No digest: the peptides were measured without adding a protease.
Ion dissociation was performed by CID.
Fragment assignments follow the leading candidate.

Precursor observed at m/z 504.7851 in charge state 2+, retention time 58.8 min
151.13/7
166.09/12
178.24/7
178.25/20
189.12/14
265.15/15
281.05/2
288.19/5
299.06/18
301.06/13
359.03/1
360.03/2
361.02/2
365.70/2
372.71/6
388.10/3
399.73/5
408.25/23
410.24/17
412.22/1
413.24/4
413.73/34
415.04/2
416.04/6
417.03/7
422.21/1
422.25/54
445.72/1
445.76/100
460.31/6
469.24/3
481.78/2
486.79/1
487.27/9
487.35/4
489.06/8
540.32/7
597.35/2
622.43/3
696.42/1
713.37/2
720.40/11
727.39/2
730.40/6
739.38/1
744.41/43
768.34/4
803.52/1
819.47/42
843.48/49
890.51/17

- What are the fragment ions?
  422.25 (b8 2+), 843.48 (b8), 744.41 (b7), 413.73 (b8-NH3 2+), 265.15 (y2), 166.09 (y1), 540.32 (b5), 372.71 (b7 2+), 413.24 (b8-H2O 2+), 469.24 (y4), 727.39 (b7-NH3), 597.35 (b6), 739.38 (y7), 412.22 (y3)

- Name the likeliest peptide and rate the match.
  IRGNVGFVF
ID confidence: secure

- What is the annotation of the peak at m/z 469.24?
  m/z: 469.24 | Ion: y4 | Description: the last 4 residues (GFVF), charge 1+

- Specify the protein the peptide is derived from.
  Large ribosomal subunit protein uL10 (RPLP0, P05388), residues 82 to 90.